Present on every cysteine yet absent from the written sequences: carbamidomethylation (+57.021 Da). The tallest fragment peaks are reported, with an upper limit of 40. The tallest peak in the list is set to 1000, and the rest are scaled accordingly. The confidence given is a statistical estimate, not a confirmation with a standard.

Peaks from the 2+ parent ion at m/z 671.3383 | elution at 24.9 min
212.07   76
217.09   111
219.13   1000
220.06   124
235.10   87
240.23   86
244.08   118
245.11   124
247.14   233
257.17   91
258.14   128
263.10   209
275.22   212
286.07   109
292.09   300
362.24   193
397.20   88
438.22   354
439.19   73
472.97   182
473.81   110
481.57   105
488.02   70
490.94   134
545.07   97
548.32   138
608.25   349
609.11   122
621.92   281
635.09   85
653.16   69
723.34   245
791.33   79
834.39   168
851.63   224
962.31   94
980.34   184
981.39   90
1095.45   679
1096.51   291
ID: VFDEQDGIYKK 0.99
Modifications: none; Precursor error: +0.6 ppm; Protein match: Nitrite reductase [NAD(P)H] (nasD, P42435); Location: 344-354; Taxon: Bacillus subtilis; Precursor neutral mass: 1340.662 Da
Ion assignments:
212.07   76 = ?
217.09   111 = ?
219.13   1000 = a2
220.06   124 = ?
235.10   87 = ?
240.23   86 = ?
244.08   118 = ?
245.11   124 = ?
247.14   233 = b2
257.17   91 = y2-H2O
258.14   128 = y2-NH3
263.10   209 = ?
275.22   212 = y2
286.07   109 = ?
292.09   300 = ?
362.24   193 = b3 or y6++
397.20   88 = ?
438.22   354 = y3
439.19   73 = y3 M+1
472.97   182 = b4-H2O
473.81   110 = ?
481.57   105 = ?
488.02   70 = ?
490.94   134 = y8++ or b4
545.07   97 = ?
548.32   138 = y9++
608.25   349 = y5
609.11   122 = y5 M+1
621.92   281 = y10++
635.09   85 = ?
653.16   69 = ?
723.34   245 = y6
791.33   79 = b7
834.39   168 = y7-NH3
851.63   224 = y7
962.31   94 = ?
980.34   184 = y8
981.39   90 = y8 M+1
1095.45   679 = y9
1096.51   291 = y9 M+1

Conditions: The specimen is from Bacillus subtilis subsp. subtilis NCIB 3610 = ATCC 6051 = DSM 10. Recorded for this sample: strain: NCIB 3610; material: pellicle biofilm cells; time: 28 h. Proteins were cut into peptides with trypsin. MS/MS fragmentation: HCD. Fragment masses are of low resolution, good to about 0.5 m/z.